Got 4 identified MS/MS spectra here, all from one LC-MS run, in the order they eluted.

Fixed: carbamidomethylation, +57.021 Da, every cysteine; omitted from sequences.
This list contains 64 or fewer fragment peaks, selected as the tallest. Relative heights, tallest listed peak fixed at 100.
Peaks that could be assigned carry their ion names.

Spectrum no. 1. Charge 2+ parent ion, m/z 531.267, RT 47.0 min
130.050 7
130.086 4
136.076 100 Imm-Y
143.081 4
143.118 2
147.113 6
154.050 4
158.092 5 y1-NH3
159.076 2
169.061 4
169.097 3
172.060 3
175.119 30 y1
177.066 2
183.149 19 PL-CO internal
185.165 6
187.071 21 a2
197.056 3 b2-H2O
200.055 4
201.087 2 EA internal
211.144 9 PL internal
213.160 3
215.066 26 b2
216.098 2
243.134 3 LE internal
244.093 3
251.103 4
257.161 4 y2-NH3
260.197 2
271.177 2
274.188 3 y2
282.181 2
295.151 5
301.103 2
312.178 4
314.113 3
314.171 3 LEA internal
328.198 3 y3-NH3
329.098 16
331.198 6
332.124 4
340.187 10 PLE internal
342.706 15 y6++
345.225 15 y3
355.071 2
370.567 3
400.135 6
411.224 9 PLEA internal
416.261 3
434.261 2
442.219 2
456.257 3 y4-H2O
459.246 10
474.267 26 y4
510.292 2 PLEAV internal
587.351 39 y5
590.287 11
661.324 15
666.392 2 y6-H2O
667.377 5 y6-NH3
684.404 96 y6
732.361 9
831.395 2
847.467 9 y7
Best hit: [Acetyl]-GDYPLEAVR
Confidence: 99%
Elemental formula: C47H72N12O16 | Explained intensity: 73% | Precursor neutral mass: 1060.519 Da | Residues the ladder does not order: G1-D2

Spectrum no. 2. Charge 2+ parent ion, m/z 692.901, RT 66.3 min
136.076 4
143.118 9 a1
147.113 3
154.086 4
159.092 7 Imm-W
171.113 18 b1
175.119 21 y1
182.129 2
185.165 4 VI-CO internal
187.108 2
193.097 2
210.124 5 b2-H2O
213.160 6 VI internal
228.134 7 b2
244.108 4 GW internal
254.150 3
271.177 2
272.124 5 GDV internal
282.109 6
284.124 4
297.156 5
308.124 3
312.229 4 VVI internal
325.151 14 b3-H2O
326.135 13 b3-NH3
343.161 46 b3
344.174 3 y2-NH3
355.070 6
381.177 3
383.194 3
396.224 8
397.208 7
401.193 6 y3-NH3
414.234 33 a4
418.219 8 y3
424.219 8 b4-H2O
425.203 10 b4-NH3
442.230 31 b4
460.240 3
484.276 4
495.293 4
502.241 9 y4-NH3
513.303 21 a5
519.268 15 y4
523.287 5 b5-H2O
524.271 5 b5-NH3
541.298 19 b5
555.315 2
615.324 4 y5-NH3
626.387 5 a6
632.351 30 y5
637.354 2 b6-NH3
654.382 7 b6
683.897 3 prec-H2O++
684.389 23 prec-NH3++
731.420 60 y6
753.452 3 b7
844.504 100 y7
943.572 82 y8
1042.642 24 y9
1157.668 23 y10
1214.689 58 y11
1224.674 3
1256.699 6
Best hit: [Acetyl]-KGDVVIVLTGWR
Confidence: 99%
Elemental formula: C64H105N17O17 | Explained intensity: 89% | Precursor neutral mass: 1383.787 Da | Residues the ladder does not order: G10-W11

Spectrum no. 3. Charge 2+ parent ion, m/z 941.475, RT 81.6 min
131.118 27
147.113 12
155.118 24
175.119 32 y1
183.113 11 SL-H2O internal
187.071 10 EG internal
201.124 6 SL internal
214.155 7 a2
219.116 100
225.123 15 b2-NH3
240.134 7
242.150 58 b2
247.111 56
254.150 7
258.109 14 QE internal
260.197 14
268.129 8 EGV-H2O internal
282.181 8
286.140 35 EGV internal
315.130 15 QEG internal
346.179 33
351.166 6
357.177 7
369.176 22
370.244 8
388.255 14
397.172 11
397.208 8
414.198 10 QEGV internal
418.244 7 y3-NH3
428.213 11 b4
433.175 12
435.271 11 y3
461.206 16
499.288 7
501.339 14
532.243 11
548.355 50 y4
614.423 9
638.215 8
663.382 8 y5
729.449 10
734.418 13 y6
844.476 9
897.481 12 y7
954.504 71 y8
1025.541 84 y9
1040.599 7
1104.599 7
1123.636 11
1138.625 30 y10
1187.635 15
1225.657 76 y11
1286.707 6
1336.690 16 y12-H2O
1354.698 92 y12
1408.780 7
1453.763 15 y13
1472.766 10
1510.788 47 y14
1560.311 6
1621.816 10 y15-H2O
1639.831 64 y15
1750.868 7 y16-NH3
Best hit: IQEGVESLAGYADIFLR with an M+1 precursor
Confidence: 90%
Elemental formula: C85H133N21O27 | Explained intensity: 61% | Precursor neutral mass: 1880.935 Da (M+1 peak) | Residues the ladder does not order: I1-Q2, F15-L16

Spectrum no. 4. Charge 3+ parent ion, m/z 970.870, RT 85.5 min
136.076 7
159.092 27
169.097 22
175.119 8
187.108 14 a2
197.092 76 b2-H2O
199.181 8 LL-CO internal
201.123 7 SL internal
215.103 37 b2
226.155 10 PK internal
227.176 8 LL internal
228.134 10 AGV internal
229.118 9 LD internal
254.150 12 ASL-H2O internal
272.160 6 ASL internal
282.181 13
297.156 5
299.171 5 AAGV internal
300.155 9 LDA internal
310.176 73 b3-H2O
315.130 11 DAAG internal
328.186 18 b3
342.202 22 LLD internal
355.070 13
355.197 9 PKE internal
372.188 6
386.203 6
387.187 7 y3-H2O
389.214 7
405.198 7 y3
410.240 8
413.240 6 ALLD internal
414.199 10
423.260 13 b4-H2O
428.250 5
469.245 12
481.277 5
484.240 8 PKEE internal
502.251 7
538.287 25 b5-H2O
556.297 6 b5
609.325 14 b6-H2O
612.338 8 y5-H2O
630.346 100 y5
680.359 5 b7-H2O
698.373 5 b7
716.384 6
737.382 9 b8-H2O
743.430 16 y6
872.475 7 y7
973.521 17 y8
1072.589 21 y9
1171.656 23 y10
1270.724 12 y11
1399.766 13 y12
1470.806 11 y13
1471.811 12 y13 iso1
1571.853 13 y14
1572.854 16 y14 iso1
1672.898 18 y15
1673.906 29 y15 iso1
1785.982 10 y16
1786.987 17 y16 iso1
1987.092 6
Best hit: [Acetyl]-TALLDAAGVASLLTTAEVVVTEIPKEEK
Confidence: 99%
Elemental formula: C129H220N30O45 | Explained intensity: 82% | Precursor neutral mass: 2909.588 Da | Residues the ladder does not order: T1-A2, L4-D5, G8-L12, P24-K25, E26-K28

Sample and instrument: Origin (species): Homo sapiens. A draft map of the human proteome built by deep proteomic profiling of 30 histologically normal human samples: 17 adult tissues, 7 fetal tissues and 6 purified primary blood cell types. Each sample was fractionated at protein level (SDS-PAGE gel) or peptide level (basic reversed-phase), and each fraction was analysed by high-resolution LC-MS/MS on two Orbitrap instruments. Sample conditions: clinical group: histologically normal; time: fetal; material: heart; extract: SDS-PAGE gel protein fractionation; method: gel fractionation, LTQ Orbitrap Velos; fraction: 14. The digest was prepared with trypsin. Fragmentation used: HCD.